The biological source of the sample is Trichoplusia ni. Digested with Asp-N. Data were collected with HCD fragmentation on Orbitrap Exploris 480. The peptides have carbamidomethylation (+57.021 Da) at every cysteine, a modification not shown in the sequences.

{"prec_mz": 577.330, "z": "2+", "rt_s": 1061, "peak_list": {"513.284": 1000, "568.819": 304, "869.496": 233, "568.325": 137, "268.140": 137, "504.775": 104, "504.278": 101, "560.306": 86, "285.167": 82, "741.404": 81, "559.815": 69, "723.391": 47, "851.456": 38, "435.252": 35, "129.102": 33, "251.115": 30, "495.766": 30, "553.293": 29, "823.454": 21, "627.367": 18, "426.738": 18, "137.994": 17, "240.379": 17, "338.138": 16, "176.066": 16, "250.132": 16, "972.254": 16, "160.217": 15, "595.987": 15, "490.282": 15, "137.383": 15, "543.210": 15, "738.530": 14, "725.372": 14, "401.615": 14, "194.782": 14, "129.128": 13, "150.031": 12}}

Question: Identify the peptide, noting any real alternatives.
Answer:
#1 QRPQNVQRK (99%)

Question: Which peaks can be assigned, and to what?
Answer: 129.102 is y1-H2O, 268.140 is b2-NH3, 285.167 is b2, 426.738 is y7-NH3²⁺, 435.252 is y7²⁺, 495.766 is b8-NH3²⁺, 504.278 is b8²⁺, 568.325 is p-H2O²⁺, 568.819 is p-NH3²⁺, 723.391 is b6, 823.454 is a7, 851.456 is b7, 869.496 is y7

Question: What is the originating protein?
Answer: 40S ribosomal protein S26 (LOC113503792, A0A7E5WLS0), residues 142 to 150.

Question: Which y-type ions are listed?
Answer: y7.

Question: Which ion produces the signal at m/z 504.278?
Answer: m/z 504.278 is b8²⁺: the first 8 residues (QRPQNVQR), charge 2+.